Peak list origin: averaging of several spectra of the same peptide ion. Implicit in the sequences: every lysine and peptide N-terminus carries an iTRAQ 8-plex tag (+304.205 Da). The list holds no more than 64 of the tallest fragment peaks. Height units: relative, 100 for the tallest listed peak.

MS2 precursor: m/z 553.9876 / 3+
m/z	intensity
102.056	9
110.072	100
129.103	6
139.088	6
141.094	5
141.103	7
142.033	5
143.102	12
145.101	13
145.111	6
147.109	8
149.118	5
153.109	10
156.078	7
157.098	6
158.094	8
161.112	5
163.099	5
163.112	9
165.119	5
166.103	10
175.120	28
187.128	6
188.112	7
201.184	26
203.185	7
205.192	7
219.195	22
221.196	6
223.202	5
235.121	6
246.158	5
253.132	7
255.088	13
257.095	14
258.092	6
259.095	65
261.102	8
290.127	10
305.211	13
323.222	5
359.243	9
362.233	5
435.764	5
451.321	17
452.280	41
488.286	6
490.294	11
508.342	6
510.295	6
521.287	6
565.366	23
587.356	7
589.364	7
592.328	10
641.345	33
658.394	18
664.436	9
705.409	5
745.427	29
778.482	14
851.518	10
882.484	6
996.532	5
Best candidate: FIVNHSAVEALR - 99%
Molecular formula: C68[13C]7H122N21[15N]O20 | Monoisotopic mass: 1658.9411 Da | Backbone bonds with an ion: 10 of 11 | From protein: Inorganic triphosphatase (ygiF, P30871) | Location: 9-20 | Order taken from the database: A10-L11
Interpreted peaks:
102.056	9	imm E
110.072	100	imm H
129.103	6	?
139.088	6	?
141.094	5	?
141.103	7	?
142.033	5	?
143.102	12	?
145.101	13	?
145.111	6	?
147.109	8	?
149.118	5	?
153.109	10	?
156.078	7	?
157.098	6	?
158.094	8	y(1)-NH3
161.112	5	?
163.099	5	?
163.112	9	?
165.119	5	?
166.103	10	?
175.120	28	y(1)
187.128	6	?
188.112	7	?
201.184	26	?
203.185	7	?
205.192	7	?
219.195	22	?
221.196	6	?
223.202	5	?
235.121	6	?
246.158	5	?
253.132	7	?
255.088	13	?
257.095	14	?
258.092	6	?
259.095	65	?
261.102	8	?
290.127	10	?
305.211	13	cleaved tag
323.222	5	?
359.243	9	y(3)
362.233	5	?
435.764	5	?
451.321	17	?
452.280	41	b(1)
488.286	6	y(4)
490.294	11	?
508.342	6	?
510.295	6	?
521.287	6	?
565.366	23	b(2)
587.356	7	y(5)
589.364	7	?
592.328	10	?
641.345	33	?
658.394	18	y(6)
664.436	9	b(3)
705.409	5	?
745.427	29	y(7)
778.482	14	b(4)
851.518	10	?
882.484	6	y(8)
996.532	5	y(9)

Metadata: The sample comes from Escherichia coli. Fragmentation was done with HCD.